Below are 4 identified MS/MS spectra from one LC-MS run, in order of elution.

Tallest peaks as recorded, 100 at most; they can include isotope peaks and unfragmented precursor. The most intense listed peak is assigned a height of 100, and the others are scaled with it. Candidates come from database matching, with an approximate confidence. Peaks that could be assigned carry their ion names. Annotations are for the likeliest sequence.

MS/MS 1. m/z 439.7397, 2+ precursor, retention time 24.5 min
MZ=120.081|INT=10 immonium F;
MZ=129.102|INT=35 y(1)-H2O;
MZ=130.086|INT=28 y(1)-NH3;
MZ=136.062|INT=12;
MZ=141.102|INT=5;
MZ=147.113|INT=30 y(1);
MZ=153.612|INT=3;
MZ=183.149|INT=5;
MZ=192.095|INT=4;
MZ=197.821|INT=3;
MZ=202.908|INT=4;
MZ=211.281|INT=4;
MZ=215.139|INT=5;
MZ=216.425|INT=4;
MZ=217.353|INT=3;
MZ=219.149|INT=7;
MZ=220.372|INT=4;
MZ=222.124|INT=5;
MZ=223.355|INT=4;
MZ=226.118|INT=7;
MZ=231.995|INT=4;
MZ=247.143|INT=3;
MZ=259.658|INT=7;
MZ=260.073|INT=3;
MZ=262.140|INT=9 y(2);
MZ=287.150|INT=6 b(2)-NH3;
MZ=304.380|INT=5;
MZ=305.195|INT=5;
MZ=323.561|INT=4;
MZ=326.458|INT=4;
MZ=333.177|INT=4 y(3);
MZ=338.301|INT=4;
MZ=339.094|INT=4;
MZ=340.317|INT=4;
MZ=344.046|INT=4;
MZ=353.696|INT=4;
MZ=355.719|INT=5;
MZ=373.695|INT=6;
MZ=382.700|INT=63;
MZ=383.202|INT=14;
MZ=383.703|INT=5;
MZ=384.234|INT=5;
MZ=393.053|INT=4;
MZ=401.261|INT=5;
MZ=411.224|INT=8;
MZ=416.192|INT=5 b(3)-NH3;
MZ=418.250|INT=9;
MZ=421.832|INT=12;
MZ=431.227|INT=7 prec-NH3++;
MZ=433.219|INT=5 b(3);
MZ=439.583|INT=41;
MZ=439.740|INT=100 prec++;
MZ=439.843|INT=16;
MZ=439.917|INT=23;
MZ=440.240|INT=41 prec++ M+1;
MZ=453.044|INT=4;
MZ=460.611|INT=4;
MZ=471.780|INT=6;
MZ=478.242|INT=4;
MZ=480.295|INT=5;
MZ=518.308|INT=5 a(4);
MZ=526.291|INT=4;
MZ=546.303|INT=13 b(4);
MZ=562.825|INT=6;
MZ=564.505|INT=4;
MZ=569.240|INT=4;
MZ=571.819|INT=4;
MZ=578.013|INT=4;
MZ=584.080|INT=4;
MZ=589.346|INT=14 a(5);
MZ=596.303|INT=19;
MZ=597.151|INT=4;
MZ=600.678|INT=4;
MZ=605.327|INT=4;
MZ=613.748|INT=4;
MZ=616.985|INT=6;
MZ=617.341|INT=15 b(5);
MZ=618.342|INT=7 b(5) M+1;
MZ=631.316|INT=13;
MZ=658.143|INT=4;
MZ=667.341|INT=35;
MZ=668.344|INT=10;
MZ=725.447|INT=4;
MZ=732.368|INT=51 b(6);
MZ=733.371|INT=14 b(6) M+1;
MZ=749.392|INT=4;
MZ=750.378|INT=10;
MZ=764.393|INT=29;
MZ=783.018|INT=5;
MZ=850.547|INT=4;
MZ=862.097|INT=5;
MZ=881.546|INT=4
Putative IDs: {"FREIADK": "95%"}
Elemental formula: C39H63N11O12 | Bonds covered: 4 of 6 | Neutral mass: 877.465 Da

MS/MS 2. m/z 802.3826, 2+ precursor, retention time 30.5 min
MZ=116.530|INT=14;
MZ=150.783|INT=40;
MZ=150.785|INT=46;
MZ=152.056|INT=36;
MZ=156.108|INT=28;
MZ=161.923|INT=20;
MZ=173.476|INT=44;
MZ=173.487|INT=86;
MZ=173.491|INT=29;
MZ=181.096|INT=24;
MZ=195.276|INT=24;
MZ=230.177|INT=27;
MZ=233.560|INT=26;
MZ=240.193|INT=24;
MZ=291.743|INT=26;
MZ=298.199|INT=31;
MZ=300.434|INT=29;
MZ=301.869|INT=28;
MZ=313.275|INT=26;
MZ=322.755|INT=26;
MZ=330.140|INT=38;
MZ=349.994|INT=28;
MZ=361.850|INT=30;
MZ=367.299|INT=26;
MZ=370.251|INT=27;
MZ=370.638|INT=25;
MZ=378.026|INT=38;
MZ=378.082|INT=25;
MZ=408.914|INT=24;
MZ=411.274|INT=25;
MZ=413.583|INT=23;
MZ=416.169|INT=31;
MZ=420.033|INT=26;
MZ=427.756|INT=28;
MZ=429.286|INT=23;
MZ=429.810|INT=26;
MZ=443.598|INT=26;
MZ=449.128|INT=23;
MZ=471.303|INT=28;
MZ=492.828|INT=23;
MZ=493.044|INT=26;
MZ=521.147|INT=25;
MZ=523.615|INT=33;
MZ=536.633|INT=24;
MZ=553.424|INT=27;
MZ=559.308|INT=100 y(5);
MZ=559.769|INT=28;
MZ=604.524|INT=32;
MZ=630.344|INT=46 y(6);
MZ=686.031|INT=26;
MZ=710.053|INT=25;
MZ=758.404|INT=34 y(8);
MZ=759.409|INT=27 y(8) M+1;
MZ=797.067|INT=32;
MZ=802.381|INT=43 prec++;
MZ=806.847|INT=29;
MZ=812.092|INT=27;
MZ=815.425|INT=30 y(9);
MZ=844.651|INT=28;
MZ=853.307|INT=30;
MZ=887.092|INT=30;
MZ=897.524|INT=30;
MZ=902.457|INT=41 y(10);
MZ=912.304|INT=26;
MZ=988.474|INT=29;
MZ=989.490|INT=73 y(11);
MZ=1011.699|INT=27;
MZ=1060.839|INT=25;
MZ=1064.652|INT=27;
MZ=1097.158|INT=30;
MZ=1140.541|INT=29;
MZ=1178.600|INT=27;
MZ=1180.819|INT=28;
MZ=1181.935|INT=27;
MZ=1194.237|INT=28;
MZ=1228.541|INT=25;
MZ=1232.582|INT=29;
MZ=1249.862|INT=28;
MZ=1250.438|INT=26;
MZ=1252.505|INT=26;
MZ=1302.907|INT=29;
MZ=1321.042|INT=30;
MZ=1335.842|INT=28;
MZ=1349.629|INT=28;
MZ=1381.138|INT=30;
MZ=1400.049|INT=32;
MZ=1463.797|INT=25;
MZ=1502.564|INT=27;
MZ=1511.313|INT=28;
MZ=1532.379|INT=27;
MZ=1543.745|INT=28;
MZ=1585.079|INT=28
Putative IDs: {"ADVSGGGASSGGAAPSVEK": "90%"}
Elemental formula: C64H106N20O28 | Bonds covered: 6 of 18 | Neutral mass: 1602.751 Da

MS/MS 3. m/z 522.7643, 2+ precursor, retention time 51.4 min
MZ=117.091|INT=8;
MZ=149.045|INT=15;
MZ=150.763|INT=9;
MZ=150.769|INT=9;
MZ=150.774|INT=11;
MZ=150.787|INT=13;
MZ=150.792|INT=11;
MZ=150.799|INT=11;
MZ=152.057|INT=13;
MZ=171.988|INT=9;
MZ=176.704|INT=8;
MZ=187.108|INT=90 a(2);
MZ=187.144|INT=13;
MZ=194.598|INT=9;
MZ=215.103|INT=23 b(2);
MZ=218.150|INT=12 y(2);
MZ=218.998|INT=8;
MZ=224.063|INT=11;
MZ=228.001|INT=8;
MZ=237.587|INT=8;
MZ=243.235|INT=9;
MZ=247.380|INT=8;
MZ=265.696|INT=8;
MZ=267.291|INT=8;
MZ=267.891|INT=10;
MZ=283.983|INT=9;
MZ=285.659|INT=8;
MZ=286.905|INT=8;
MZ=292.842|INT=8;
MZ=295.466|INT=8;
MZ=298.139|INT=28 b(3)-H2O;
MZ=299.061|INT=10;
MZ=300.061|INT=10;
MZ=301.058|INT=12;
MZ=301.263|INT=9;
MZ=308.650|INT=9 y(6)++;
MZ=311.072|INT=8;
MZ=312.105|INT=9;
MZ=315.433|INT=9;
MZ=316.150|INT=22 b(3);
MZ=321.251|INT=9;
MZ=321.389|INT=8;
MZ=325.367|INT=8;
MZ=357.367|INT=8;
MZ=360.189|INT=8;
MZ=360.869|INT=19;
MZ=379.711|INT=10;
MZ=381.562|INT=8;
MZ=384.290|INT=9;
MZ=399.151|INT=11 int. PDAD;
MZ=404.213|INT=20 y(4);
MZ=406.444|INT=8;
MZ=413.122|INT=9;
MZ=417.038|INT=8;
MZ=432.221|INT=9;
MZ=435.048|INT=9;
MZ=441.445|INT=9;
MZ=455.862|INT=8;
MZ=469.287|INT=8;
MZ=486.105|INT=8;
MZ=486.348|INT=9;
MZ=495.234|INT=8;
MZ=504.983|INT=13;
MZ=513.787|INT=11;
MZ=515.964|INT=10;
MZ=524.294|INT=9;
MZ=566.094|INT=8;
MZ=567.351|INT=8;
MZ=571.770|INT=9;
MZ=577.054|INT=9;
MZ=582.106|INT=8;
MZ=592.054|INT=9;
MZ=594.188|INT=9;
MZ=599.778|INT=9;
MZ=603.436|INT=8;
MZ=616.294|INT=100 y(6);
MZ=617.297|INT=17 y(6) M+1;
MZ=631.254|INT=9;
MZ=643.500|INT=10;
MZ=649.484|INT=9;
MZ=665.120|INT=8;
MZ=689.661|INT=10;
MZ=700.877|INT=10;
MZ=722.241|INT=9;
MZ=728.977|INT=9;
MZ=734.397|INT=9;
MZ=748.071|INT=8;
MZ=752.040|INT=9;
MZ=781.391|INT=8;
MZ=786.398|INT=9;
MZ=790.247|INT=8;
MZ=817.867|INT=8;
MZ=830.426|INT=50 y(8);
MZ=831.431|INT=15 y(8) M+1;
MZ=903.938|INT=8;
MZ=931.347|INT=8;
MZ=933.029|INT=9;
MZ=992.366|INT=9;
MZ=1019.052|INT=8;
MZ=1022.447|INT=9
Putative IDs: {"DVTLPDADAK": "99%"}
Elemental formula: C44H73N11O18 | Bonds covered: 5 of 9 | Neutral mass: 1043.514 Da

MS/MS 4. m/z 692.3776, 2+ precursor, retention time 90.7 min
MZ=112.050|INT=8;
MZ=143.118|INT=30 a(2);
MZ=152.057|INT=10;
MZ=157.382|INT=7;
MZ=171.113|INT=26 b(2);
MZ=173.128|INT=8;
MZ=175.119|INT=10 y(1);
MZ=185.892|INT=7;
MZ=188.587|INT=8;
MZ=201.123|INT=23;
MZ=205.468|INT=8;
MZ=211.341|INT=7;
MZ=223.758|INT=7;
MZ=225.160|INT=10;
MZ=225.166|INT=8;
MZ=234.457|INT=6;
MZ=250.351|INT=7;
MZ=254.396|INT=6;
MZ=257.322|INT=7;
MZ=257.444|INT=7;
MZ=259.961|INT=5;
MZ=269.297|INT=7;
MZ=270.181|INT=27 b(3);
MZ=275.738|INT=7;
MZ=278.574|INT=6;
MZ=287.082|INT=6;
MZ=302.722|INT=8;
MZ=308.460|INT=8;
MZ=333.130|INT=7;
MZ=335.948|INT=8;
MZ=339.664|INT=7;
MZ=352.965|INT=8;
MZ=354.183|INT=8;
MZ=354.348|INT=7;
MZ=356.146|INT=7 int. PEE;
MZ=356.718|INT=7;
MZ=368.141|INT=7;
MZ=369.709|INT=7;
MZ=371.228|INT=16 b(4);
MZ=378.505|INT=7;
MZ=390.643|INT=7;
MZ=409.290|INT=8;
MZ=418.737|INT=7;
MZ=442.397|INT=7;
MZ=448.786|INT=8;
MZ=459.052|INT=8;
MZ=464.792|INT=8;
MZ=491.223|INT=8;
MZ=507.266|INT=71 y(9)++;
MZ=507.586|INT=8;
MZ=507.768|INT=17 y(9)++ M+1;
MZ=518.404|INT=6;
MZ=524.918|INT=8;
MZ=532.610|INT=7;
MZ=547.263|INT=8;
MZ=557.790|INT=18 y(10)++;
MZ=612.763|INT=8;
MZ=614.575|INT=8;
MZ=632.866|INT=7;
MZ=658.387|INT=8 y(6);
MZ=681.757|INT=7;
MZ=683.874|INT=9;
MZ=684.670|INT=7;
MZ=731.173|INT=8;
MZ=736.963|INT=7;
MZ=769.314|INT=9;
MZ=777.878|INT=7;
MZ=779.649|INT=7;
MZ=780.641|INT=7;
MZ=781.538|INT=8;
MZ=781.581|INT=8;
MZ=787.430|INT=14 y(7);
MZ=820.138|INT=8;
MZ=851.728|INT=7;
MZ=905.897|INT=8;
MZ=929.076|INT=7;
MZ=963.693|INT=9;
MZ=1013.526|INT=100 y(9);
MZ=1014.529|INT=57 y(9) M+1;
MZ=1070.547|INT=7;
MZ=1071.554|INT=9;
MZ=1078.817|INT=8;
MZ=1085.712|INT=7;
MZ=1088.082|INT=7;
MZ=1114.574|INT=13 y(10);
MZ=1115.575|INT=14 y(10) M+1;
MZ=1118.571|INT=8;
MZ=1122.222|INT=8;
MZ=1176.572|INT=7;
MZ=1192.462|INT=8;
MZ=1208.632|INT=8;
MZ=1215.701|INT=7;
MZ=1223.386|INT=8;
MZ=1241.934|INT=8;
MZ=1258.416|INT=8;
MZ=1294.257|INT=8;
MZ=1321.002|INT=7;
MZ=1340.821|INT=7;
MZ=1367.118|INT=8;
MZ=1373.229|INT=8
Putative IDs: {"AVVTPEEVEALAR": "99%"}
Elemental formula: C60H102N16O21 | Bonds covered: 6 of 12 | Neutral mass: 1382.741 Da

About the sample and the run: Sample origin: Chlamydomonas reinhardtii. Conditions of this sample: material: soluble secretome of mating gametes; extract: SDS-PAGE gel slice, tryptic digest. Proteolytic enzyme: trypsin. Mass spectrometer: Orbitrap Fusion.